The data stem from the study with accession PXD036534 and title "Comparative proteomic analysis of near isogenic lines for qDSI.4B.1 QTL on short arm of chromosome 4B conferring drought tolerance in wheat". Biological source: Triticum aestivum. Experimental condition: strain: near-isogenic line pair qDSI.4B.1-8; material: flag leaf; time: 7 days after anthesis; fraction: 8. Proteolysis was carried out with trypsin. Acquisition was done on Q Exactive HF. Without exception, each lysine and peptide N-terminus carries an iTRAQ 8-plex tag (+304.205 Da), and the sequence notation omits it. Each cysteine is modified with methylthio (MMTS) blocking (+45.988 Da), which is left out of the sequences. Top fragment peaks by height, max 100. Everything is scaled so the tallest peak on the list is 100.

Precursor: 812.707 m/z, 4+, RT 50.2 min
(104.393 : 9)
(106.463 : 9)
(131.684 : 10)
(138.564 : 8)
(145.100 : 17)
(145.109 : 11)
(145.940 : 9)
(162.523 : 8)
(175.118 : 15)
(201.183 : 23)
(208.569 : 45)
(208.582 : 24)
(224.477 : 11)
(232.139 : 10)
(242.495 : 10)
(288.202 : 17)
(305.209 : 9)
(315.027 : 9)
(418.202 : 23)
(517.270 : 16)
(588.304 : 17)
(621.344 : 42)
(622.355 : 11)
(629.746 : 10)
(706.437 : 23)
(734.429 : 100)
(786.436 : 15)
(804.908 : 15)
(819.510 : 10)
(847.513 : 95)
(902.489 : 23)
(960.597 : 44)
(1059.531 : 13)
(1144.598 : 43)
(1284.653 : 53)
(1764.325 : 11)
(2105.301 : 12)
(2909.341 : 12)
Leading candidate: TTGGILLPSTAQSKPQSGEVVAVGEGR
Estimated confidence: 99%
Runners-up: none in contention
Modified residues: only the fixed ones; Chemical formula: C126[13C]14H239N39[15N]2O46; Intensity explained: 64%; Backbone bonds with an ion: 13 of 26; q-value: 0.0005; Precursor neutral mass: 3246.799 Da; Order not shown by the fragments: T1-G4, P8-Q12, S13-K14, P15-Q16, S17-E19, G24-E25
Interpreted peaks: 734.429: b5 | 847.513: b6 | 1284.653: y13 | 960.597: b7 | 1144.598: y20++ | 621.344: b4 | 418.202: y4 | 902.489: y15++ | 706.437: a5 | 588.304: y6 | 517.270: y5 | 786.436: y8 | 175.118: y1 | 1059.531: y11 | 232.139: y2 | 305.209: whole tag